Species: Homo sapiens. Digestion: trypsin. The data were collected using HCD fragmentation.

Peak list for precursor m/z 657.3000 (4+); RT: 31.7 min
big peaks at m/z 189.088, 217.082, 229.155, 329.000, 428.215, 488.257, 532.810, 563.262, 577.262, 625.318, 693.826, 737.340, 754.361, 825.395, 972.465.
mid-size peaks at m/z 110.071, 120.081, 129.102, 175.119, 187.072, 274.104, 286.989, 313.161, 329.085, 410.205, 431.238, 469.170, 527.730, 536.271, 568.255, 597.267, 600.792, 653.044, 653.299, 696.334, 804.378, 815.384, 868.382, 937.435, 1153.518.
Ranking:
1. SQ(deam)DHKVGDEGVSGEEVFAEHGGQAR | very strong, 99%
Mods: deamidation on Q2
Molecular formula: C108H164N34O43
Bond coverage: 18 of 24
Order not shown by the fragments: S1-Q2, D3-H4, G7-D8, G13-E14, G22-A24
Interpreted peaks: 110.071 [imm(H)]; 120.081 [imm(F)]; 175.119 [y1]; 187.072 [internal-EG]; 189.088 [a2]; 217.082 [b2]; 274.104 [internal-SGE]; 313.161 [y6(2+)]; 431.238 [y4]; 469.170 [b4]; 488.257 [y5]; 527.730 [b10(2+)]; 536.271 [y10(2+)]; 568.255 [b11-18(2+)]; 577.262 [b11(2+)]; 597.267 [b5]; 600.792 [y11(2+)]; 625.318 [y6]; 653.044 [prec-17(4+)]; 653.299 [prec-17(4+) M+1]; 693.826 [y13(2+)]; 696.334 [b6]; 737.340 [y14(2+)]; 754.361 [y7]; 815.384 [y16(2+)]; 825.395 [y8]; 868.382 [b8]; 972.465 [y9]; 1153.518 [b11]